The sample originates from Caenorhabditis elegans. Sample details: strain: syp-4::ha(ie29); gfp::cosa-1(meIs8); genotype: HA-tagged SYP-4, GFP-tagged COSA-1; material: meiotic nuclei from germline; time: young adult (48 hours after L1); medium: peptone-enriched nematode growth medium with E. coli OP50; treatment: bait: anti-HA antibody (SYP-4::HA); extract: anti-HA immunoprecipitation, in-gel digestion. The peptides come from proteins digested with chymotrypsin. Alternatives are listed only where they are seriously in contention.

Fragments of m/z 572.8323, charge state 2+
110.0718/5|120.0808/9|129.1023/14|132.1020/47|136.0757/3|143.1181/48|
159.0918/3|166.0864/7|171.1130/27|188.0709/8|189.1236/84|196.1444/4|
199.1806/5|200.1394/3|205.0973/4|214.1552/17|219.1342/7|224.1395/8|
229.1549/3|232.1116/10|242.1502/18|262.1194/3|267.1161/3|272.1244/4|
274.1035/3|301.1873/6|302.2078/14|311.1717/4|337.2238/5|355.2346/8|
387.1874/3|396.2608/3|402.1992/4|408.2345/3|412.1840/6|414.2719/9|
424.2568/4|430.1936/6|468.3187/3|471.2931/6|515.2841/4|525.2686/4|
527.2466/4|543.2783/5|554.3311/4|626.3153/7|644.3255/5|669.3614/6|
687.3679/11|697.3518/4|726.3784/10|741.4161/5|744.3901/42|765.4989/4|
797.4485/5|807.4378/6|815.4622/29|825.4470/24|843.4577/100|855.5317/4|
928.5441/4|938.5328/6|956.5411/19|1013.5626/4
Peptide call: KATLGTDGVIGL (prob. 99%)
Modified residues: none | Elemental formula: C50H89N13O17 | Error: +0.1 ppm | Explained intensity: 63% | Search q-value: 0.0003 | Measured neutral mass: 1143.650 Da | Stretches of unproven order: K1-A2, T6-D7
Identified fragments: 843.4577 = b9, 189.1236 = y2, 132.1020 = y1, 744.3901 = b8, 815.4622 = a9, 171.1130 = y2-H2O, 825.4470 = b9-H2O, 956.5411 = b10, 302.2078 = y3, 687.3679 = b7, 726.3784 = b8-H2O, 414.2719 = b4, 301.1873 = b3, 938.5328 = b10-H2O, 471.2931 = b5, 669.3614 = b7-H2O, 928.5441 = a10, 554.3311 = b6-H2O, 272.1244 = internal-DGV, 1013.5626 = b11, 200.1394 = b2, 387.1874 = internal-LGTD, 274.1035 = internal-GTD, 396.2608 = b4-H2O